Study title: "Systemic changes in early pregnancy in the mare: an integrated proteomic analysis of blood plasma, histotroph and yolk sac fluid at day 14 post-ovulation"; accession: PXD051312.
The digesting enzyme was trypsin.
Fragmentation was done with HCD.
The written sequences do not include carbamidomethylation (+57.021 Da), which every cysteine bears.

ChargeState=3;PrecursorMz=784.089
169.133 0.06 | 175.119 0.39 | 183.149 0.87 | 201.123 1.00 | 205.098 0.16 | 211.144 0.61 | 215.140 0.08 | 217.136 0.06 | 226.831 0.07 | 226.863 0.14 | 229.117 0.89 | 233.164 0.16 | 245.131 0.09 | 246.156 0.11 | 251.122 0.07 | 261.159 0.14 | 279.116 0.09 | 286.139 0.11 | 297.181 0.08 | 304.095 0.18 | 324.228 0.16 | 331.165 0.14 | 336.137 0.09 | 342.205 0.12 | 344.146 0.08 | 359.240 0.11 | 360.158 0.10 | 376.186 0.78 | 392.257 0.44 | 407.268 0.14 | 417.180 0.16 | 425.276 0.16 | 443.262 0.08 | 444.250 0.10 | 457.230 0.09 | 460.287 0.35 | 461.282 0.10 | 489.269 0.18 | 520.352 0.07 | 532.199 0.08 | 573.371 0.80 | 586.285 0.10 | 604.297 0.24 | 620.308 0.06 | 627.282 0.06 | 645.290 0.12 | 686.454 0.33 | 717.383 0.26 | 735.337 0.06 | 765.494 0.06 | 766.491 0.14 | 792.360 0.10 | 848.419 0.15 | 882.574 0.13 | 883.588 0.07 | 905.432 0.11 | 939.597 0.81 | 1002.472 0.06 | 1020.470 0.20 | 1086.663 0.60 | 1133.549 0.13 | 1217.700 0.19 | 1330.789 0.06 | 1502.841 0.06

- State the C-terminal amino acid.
  Arginine [R].

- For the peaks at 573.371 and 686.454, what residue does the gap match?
  Observed difference: 113.083. Matching residue: leucine or isoleucine (L/I). Residue mass: 113.084.

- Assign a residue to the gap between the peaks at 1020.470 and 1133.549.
  The difference is 113.079, which corresponds to leucine or isoleucine (L/I), residue mass 113.084.

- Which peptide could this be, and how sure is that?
  - DLFLDLMGDLMFGVPIITLAR [0.99]

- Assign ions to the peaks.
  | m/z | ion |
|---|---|
| 175.12 | y1 |
| 183.15 | int. PI-CO |
| 201.12 | a2 |
| 205.10 | int. FG |
| 211.14 | int. PI |
| 215.14 | int. IT |
| 217.14 | int. LM-CO |
| 229.12 | b2 |
| 233.16 | int. LF-CO |
| 245.13 | int. LM |
| 246.16 | y2 |
| 251.12 | int. MF-CO |
| 261.16 | int. LF |
| 279.12 | int. MF |
| 286.14 | int. GDL |
| 304.10 | int. MGD |
| 324.23 | int. PII |
| 336.14 | int. MFG |
| 359.24 | y3 |
| 360.16 | int. DLM |
| 376.19 | b3 |
| 392.26 | y7^2 |
| 417.18 | int. DLMG |
| 425.28 | int. PIIT |
| 443.26 | y4-NH3 |
| 460.29 | y4 |
| 489.27 | b4 |
| 573.37 | y5 |
| 586.29 | b5-H2O |
| 604.30 | b5 |
| 686.45 | y6 |
| 717.38 | b6 |
| 765.49 | y7-H2O |
| 848.42 | b7 |
| 882.57 | y8 |
| 939.60 | y9 |
| 1020.47 | b9 |
| 1086.66 | y10 |
| 1133.55 | b10 |
| 1217.70 | y11 |
| 1330.79 | y12 |
| 1502.84 | y14 |

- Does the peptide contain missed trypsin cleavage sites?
  The peptide contains none.

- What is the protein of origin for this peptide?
  Carboxylic ester hydrolase (LOC100050685, A0A9L0SFT5), residues 401 to 421.

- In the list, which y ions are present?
  y1, y2, y3, y4, y5, y6, y7, y8, y9, y10, y11, y12 and y14.